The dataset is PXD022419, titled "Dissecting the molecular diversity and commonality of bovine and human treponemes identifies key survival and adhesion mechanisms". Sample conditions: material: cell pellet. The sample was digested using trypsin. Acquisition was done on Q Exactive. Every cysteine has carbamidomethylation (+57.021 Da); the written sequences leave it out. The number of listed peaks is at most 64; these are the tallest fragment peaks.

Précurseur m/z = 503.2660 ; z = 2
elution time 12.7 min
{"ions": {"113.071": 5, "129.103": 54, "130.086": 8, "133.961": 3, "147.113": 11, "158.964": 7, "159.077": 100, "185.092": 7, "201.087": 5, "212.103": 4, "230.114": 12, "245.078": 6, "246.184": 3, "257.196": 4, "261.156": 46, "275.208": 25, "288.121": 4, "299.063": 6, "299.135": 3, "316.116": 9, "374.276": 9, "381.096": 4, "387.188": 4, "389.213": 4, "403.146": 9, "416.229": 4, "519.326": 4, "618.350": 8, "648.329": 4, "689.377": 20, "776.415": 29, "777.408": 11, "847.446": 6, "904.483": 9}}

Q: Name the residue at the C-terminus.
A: Lysine, written K.

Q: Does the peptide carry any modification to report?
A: No, nothing to report.

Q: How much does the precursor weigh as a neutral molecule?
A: From (m/z − 1.00728) × 2 we get 1004.517 Da.

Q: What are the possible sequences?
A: TGASAEDVKK
Confidence: high, 99%
Alternative assignments: none

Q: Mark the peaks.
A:
y(1)-H2O	129.103
y(1)-NH3	130.086
y(1)	147.113
b(2)	159.077
internal-AE	201.087
b(3)-H2O	212.103
b(3)	230.114
internal-ED	245.078
y(2)-H2O	257.196
y(2)	275.208
internal-SAE	288.121
b(4)-H2O	299.135
internal-AED	316.116
y(3)	374.276
internal-SAED	403.146
y(5)	618.350
y(6)	689.377
y(7)	776.415
y(8)	847.446
y(9)	904.483

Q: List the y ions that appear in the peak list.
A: y1, y2, y3, y5, y6, y7, y8 and y9.

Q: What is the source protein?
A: Trigger factor (tig, A0AA87TGH7, Treponema medium), residues 400 to 409.

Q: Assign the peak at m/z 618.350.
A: The ion observed at m/z 618.350 is y(5). It represents the last 5 residues (EDVKK), charge 1+.